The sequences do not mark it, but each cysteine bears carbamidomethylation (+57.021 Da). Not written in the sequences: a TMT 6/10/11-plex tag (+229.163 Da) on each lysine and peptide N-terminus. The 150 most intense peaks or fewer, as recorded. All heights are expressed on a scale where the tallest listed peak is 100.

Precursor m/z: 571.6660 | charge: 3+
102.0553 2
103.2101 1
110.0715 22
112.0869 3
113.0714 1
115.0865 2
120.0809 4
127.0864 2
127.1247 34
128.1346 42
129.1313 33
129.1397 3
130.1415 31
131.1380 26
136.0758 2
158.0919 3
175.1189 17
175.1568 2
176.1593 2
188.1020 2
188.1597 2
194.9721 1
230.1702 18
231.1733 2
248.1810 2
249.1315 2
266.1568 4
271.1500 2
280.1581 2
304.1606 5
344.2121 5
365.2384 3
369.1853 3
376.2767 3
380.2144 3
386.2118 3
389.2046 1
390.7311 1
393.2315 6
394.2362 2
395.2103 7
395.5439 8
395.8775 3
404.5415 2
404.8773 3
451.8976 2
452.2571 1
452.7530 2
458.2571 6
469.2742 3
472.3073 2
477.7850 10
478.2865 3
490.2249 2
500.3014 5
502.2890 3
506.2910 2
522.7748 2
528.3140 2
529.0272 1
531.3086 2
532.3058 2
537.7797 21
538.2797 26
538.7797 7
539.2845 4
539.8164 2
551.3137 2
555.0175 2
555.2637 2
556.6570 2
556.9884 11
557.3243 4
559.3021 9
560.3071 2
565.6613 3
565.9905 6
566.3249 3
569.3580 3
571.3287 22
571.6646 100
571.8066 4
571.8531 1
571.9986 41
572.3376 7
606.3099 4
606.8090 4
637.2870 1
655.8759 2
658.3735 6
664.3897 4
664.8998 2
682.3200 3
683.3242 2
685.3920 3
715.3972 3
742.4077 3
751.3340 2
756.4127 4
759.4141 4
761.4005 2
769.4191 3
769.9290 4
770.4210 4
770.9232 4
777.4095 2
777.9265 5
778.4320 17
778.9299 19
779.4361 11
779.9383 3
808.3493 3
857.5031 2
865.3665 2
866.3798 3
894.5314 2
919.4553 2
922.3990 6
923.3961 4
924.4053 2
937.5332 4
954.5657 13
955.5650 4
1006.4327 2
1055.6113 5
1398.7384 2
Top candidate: NNTVTPGGKPNR
Confidence in the match: almost certain
Could also be: none
Modifications: only the fixed ones
Theoretical neutral mass: 1711.9735 Da
Mass error: +1.6 ppm
Matched intensity: 57%
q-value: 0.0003
Protein: Large ribosomal subunit protein eL33 (RPL35A, A0A8V0YS29)
Organism: Gallus gallus
Measured neutral mass: 1711.976 Da
Stretches of unproven order: G7-K9, P10-N11
Ions assigned:
112.0869  R-NH3 immonium
127.1247  tag reporter
128.1346  tag reporter
129.1313  tag reporter
129.1397  tag reporter
130.1415  tag reporter
131.1380  tag reporter
158.0919  y1-NH3
175.1189  y1
230.1702  whole tag
231.1733  whole tag 13C
271.1500  y2-H2O
344.2121  b1
369.1853  y3-NH3
386.2118  y3
458.2571  b2
469.2742  y7-NH3²⁺
472.3073  int. GGK
477.7850  y7²⁺
478.2865  y7²⁺ 13C
528.3140  y8²⁺
531.3086  a3
559.3021  b3
560.3071  b3 13C
565.6613  precursor-H2O³⁺
565.9905  precursor-NH3³⁺
566.3249  precursor-NH3³⁺ 13C
569.3580  int. KPN
571.6646  precursor³⁺
571.9986  precursor³⁺ 13C
572.3376  precursor³⁺ 13C2
655.8759  b9-NH3²⁺
658.3735  b4
664.3897  b9²⁺
685.3920  y11²⁺
742.4077  b5-NH3
759.4141  b5
769.9290  b11²⁺
857.5031  y6
937.5332  y7-NH3
954.5657  y7
955.5650  y7 13C
1055.6113  y8

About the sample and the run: The sample was taken from Gallus gallus. Conditions of this sample: strain: specific-pathogen-free chicken; material: bursa of Fabricius; fraction: 5. Protein cleavage by trypsin. Fragmentation: HCD; instrument: Q Exactive Plus.